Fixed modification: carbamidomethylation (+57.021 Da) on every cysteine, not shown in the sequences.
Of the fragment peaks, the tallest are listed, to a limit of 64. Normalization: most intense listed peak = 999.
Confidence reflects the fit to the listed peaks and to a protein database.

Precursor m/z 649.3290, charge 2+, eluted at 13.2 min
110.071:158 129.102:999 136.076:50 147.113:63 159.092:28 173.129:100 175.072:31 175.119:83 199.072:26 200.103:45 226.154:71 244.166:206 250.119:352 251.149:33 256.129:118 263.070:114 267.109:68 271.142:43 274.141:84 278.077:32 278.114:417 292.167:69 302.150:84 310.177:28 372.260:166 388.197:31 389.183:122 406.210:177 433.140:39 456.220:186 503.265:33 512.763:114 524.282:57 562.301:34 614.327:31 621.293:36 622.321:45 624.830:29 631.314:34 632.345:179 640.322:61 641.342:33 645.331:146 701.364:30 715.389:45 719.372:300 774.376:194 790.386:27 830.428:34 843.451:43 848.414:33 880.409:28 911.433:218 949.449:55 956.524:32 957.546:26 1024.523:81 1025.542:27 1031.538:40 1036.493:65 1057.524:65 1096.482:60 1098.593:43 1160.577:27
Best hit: SSVLHEGEGNIR (prob. 99%)
Modifications: none | Monoisotopic mass: 1296.6422 Da | Error: +0.9 ppm | Bonds covered: 6 of 11 | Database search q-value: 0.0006 | From protein: Vacuolar protein sorting-associated protein 41 homolog (Vps41, Q5KU39) | Position in protein: 163-174 | Organism: Mus musculus | Neutral mass: 1296.643 Da | Stretches of unproven order: G7-I11
Annotated peaks:
110.07	imm(H)
175.07	b2
175.12	y1
256.13	b3-H2O
274.14	b3
456.22	y8 2+
512.76	y9 2+
524.28	b5
562.30	y10 2+
640.32	p-H2O 2+
645.33	y6
774.38	y7
911.43	y8
1024.52	y9

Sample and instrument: The sample was taken from Mus musculus. Nuclear/cytoplasmic protein kit extraction, sonication, acetone precipitation, trypsin digestion, DTT/IAA; nanoLC (EASY-nLC 1200, 25 cm C18, 90 min gradient) on Orbitrap Exploris 480 with FAIMS (-45/-65 V), DDA top-25 HCD. Sample conditions: material: primary myoblasts; genotype: floxed control (Tnf flox); time: 2 days differentiation; extract: nuclear protein fraction. Proteolytic enzyme: trypsin. Spectra were acquired by HCD fragmentation; the instrument was Orbitrap Exploris 480.